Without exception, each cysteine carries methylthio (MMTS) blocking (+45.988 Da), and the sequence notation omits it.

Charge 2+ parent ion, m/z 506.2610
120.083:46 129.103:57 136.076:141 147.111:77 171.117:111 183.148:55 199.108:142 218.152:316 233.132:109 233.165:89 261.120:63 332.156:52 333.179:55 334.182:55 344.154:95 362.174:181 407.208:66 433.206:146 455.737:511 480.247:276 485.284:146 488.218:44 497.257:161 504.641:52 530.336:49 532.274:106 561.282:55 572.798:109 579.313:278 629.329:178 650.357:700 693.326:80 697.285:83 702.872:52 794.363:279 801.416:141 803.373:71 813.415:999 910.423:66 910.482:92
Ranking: {"TPYAVFDAK": "high"}
Mods: none; Calculated monoisotopic mass: 1010.5073 Da; Explained intensity: 82%; Measured neutral mass: 1010.507 Da
Peaks accounted for: 813.42 = y7, 650.36 = y6, 455.74 = y8^2, 218.15 = y2, 794.36 = b7, 579.31 = y5, 480.25 = y4, 362.17 = b3, 497.26 = precursor-H2O^2, 433.21 = b4, 199.11 = b2, 136.08 = immonium Y, 171.12 = a2, 233.13 = PY-CO internal, 532.27 = b5, 344.15 = b3-H2O, 910.48 = y8, 693.33 = PYAVFD internal, 147.11 = y1, 407.21 = y7^2, 261.12 = PY internal, 129.10 = y1-H2O, 333.18 = y3, 334.18 = a3, 561.28 = y5-H2O, 332.16 = PYA internal, 120.08 = immonium F

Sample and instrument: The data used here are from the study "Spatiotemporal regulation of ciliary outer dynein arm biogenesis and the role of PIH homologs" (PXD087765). The sample was prepared from Trypanosoma brucei. Sample details: genotype: PIH1D1 RNAi knockdown. Protein cleavage by trypsin. Instrument of acquisition: TripleTOF 5600.